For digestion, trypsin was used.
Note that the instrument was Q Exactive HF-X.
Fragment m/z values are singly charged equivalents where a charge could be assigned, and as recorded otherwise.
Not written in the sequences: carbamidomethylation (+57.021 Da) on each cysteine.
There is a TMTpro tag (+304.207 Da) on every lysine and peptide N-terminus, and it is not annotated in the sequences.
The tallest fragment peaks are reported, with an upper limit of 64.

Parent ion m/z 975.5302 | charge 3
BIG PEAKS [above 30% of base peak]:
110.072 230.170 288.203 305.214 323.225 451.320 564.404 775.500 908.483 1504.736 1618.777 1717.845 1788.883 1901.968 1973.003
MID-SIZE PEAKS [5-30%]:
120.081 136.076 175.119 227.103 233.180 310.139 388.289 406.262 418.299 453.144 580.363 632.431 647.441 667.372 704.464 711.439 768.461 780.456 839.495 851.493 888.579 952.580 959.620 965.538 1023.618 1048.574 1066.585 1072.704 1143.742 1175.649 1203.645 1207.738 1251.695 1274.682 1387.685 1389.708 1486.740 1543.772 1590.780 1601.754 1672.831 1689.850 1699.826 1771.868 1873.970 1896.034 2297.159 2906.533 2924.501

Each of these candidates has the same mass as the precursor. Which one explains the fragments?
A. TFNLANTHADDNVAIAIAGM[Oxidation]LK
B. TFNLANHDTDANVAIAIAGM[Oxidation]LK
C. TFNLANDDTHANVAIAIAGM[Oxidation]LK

Candidate A: TFNLANTHADDNVAIAIAGM[Oxidation]LK. Looking at matched b and y ions, we get 23 for A, 19 for B and 19 for C.

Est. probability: 99%
Explained peaks: imm H 110.072, imm F 120.081, intact tag 305.214, b1 406.262, y1 451.320, y2 564.404, y3-CH4SO 647.441, b3 667.372, y4-CH4SO 704.464, y3 711.439, y4 768.461, y5-CH4SO 775.500, b4 780.456, y5 839.495, b5 851.493, y6-CH4SO 888.579, y6 952.580, y7-CH4SO 959.620, b6 965.538, y7 1023.618, b7-H2O 1048.574, b7 1066.585, y8-CH4SO 1072.704, y9-CH4SO 1143.742, a8 1175.649, b8 1203.645, y9 1207.738, b9 1274.682, b10 1389.708, b11 1504.736, a12 1590.780, b12-NH3 1601.754, b12 1618.777, a13 1689.850, b13-H2O 1699.826, b13 1717.845, b14-NH3 1771.868, b14 1788.883, a15 1873.970, y16-CH4SO 1896.034, b15 1901.968, b16 1973.003, b20-CH4SO 2297.159